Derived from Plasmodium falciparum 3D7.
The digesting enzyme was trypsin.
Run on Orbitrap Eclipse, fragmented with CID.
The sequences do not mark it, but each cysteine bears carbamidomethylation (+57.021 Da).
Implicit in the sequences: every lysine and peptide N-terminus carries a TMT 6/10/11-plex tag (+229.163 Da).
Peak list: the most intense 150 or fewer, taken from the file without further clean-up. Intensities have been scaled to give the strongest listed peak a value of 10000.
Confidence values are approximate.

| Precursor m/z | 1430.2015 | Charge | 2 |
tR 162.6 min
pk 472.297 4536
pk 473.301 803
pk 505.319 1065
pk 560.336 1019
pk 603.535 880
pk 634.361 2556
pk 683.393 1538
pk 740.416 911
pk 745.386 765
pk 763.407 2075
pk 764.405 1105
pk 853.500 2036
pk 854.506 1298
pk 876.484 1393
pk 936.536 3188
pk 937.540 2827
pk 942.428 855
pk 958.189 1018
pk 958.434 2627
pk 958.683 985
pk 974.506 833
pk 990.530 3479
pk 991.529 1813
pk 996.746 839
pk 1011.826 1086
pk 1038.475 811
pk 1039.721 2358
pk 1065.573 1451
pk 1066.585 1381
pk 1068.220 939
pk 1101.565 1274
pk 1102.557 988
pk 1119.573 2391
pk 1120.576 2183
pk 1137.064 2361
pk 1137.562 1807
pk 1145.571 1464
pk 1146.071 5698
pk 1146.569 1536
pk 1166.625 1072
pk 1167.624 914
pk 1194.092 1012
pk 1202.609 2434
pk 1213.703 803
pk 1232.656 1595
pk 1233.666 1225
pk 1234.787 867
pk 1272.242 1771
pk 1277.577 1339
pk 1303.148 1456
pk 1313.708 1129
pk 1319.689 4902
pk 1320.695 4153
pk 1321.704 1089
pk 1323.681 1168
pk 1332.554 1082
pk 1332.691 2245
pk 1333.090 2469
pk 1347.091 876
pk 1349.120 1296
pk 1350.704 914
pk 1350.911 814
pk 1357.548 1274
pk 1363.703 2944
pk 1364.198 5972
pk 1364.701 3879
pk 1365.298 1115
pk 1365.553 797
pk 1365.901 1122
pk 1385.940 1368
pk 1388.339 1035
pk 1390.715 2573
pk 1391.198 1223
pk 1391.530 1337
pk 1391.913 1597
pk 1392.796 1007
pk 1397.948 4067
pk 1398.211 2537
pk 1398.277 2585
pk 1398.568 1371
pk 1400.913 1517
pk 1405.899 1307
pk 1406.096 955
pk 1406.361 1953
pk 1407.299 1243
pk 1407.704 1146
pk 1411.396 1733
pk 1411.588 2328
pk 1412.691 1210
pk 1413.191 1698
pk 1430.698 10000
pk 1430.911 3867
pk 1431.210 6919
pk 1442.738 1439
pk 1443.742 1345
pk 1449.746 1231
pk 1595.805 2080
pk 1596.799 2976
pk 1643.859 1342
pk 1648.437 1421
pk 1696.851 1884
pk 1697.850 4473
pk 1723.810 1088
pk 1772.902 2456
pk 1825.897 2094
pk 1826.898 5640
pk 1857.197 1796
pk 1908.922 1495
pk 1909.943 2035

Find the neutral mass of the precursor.
2858.388 Da, the result of (m/z minus 1.00728) times 2.

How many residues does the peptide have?
Residues: 20.

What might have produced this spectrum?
{"EIPNGIT[Phospho]ETFESIENIEEEK": 0.98}

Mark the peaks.
472.30 → b2
473.30 → b2 13C
505.32 → y2
634.36 → y3
683.39 → b4
740.42 → b5
745.39 → y4-H2O
763.41 → y4
764.41 → y4 13C
853.50 → b6
854.51 → b6 13C
876.48 → y5
936.54 → b7-H3PO4
937.54 → b7-H3PO4 13C
990.53 → y6
991.53 → y6 13C
1065.57 → b8-H3PO4
1066.59 → b8-H3PO4 13C
1101.57 → y7-H2O
1119.57 → y7
1120.58 → y7 13C
1145.57 → y18-H3PO4++
1166.63 → b9-H3PO4
1167.62 → b9-H3PO4 13C
1232.66 → y8
1233.67 → y8 13C
1319.69 → y9
1320.70 → y9 13C
1321.70 → y9 13C2
1442.74 → b11-H3PO4
1443.74 → b11-H3PO4 13C
1595.81 → y11
1596.80 → y11 13C
1696.85 → y12
1723.81 → b13-NH3
1825.90 → y13
1908.92 → y14-H3PO4

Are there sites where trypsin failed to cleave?
Zero.